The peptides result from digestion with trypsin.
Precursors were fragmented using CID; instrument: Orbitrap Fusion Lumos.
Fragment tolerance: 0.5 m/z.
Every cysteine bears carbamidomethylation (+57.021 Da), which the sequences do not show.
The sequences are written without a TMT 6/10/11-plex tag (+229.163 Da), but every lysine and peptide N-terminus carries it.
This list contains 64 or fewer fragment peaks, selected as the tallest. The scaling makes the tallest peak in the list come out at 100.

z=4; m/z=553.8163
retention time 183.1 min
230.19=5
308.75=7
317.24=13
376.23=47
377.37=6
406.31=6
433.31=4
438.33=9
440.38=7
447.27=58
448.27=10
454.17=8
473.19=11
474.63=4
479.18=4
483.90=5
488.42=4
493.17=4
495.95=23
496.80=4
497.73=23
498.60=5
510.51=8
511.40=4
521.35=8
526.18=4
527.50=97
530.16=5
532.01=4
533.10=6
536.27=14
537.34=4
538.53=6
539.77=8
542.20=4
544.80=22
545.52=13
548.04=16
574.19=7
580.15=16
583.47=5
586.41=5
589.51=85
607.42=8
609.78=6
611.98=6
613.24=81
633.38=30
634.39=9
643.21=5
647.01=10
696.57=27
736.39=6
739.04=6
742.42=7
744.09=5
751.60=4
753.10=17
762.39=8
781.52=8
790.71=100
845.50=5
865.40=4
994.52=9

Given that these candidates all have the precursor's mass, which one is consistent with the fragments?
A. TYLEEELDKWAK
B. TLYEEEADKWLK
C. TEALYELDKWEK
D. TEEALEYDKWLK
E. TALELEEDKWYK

TYLEEELDKWAK, labeled A.

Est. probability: 99%
Assignments:
y3++: 317.24
y1: 376.23
y1 iso1: 377.37
y2: 447.27
y2 iso1: 448.27
y4++: 495.95
b6++: 497.73
y9+++: 536.27
b7-H2O++: 545.52
b3: 607.42
y6++: 609.78
b8++: 611.98
y3: 633.38
y3 iso1: 634.39
b4: 736.39
y8++: 739.04
b9-H2O++: 781.52
b9++: 790.71
b5: 865.40
b6: 994.52